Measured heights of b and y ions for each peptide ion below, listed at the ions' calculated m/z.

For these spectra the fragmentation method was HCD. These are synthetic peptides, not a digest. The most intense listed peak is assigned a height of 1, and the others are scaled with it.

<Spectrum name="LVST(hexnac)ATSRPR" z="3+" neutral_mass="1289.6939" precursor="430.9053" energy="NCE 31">
<mz>175.119 213.160 272.172 300.192 344.198 496.262 515.305 539.778 589.312 616.353 687.390</mz>
<relInt>0.02 0.21 0.05 0.01 0.01 0.05 0.01 1.00 0.20 0.02 0.03</relInt>
<ann>"y1" "b2" "y2" "b3" "y6++" "y7++" "y4" "y8++" "y9++" "y5" "y6"</ann>
</Spectrum>

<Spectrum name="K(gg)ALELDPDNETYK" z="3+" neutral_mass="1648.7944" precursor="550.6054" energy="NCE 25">
<mz>147.113 278.658 310.176 314.182 335.200 392.714 411.224 427.266 433.698 491.212 540.266 556.309 654.309 669.393 769.336 784.420 866.389 981.416</mz>
<relInt>0.02 0.01 0.01 0.05 0.02 0.05 0.02 0.08 1.00 0.07 0.02 0.30 0.08 0.17 0.10 0.28 0.45 0.04</relInt>
<ann>"y1" "b4++" "y2" "b2" "b5++" "b6++" "y3" "b3" "y7++" "y8++" "y4" "b4" "y5" "b5" "y6" "b6" "y7" "y8"</ann>
</Spectrum>

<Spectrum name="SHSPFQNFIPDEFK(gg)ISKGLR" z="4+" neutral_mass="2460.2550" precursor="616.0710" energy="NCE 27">
<mz>225.098 342.659 345.224 399.680 468.593 473.214 529.756 556.251 560.352 596.346 653.859 673.436 684.310 702.386 758.928 798.353 832.462 889.483 945.421 1058.505</mz>
<relInt>0.01 0.01 0.01 0.05 0.13 0.10 0.01 0.02 0.02 0.03 0.03 0.01 0.03 1.00 0.09 0.09 0.02 0.02 0.12 0.02</relInt>
<ann>"b2" "b6++" "y3" "b7++" "y11+++" "b8++" "b9++" "b5" "y5" "y9++" "y10++" "y6" "b6" "y11++" "y12++" "b7" "y13++" "y14++" "b8" "b9"</ann>
</Spectrum>

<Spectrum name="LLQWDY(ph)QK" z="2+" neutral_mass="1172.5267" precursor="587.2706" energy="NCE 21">
<mz>147.113 227.175 275.171 355.234 474.187 518.201 530.729 541.313 633.228 656.340 819.307 899.370 947.366 1027.428 1060.450</mz>
<relInt>0.04 0.44 0.03 0.43 1.00 0.12 0.25 0.06 0.25 0.06 0.82 0.01 0.24 0.02 0.06</relInt>
<ann>"y1" "b2" "y2" "b3" "y6++" "y3" "y7++" "b4" "y4" "b5" "y5" "b6" "y6" "b7" "y7"</ann>
</Spectrum>

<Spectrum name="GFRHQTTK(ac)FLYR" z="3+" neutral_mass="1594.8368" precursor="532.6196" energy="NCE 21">
<mz>175.119 249.632 299.671 313.662 338.182 361.198 364.185 384.724 414.709 435.248 451.266 485.771 498.257 499.762 549.801 573.296 598.335 618.330 626.316 629.838 696.381 711.370 727.363 768.440 828.411 869.488 970.536</mz>
<relInt>0.14 0.07 0.12 0.59 0.24 0.08 0.79 0.15 0.48 0.20 0.31 0.22 0.51 0.95 0.25 0.38 1.00 0.10 0.14 0.28 0.17 0.12 0.10 0.51 0.05 0.44 0.25</relInt>
<ann>"y1" "b4++" "y4++" "b5++" "y2" "b3" "b6++" "y5++" "b7++" "y6++" "y3" "y7++" "b4" "b8++" "y8++" "b9++" "y4" "y9++" "b5" "b10++" "y10++" "b11++" "b6" "y5" "b7" "y6" "y7"</ann>
</Spectrum>

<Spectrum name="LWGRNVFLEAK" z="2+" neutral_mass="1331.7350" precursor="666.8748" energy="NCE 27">
<mz>147.113 218.150 347.193 460.277 558.303 610.333 726.405 873.473 986.557 1115.600 1186.637</mz>
<relInt>0.33 1.00 0.22 0.11 0.11 0.11 0.11 0.22 0.33 0.78 0.33</relInt>
<ann>"y1" "y2" "y3" "y4" "b9++" "y10++" "b6" "b7" "b8" "b9" "b10"</ann>
</Spectrum>